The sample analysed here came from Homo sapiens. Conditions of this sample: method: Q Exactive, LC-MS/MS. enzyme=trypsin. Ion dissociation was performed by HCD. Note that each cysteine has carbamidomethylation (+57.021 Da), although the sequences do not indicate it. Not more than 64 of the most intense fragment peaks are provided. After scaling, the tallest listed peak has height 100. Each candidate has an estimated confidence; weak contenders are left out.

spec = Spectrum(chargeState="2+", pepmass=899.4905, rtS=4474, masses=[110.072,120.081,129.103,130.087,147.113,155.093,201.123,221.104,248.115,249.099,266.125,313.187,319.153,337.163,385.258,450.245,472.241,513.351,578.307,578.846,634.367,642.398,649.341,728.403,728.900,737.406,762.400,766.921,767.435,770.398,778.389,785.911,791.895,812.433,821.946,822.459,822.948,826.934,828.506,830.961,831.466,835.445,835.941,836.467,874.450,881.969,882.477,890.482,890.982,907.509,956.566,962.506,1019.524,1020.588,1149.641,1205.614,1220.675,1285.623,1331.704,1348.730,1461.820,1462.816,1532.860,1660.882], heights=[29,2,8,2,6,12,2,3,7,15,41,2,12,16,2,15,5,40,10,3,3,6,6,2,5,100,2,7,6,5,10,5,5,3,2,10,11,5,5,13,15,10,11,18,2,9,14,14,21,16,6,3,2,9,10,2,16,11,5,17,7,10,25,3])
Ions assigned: 110.072 imm H | 129.103 y1-H2O | 130.087 y1-NH3 | 147.113 y1 | 248.115 b2-H2O | 249.099 b2-NH3 | 266.125 b2 | 313.187 internal QAL | 319.153 b3-H2O | 337.163 b3 | 450.245 b4 | 513.351 y4 | 578.307 b5 | 642.398 y5 | 649.341 b6 | 766.921 y14²⁺ | 778.389 b7 | 821.946 y15-H2O²⁺ | 822.459 y15-NH3²⁺ | 830.961 y15²⁺ | 831.466 y15²⁺ iso1 | 836.467 y7 | 874.450 b8-NH3 | 890.482 prec-H2O²⁺ | 890.982 prec-NH3²⁺ | 907.509 y8 | 962.506 b9 | 1019.524 b10 | 1020.588 y9 | 1149.641 y10 | 1220.675 y11 | 1285.623 b12 | 1331.704 y12-NH3 | 1348.730 y12 | 1461.820 y13 | 1462.816 y13 iso1 | 1532.860 y14
Peptide call: HQALQAEIAGHEPRIK (confidence 99%)
Theoretical neutral mass: 1796.9646 Da | Intensity explained: 65% | Backbone bonds with an ion: 13 of 15 | Source protein: Spectrin alpha chain, non-erythrocytic 1 (SPTAN1, Q13813) | Position in protein: 826-841 | Taxon: Homo sapiens | Residues the ladder does not order: P13-I15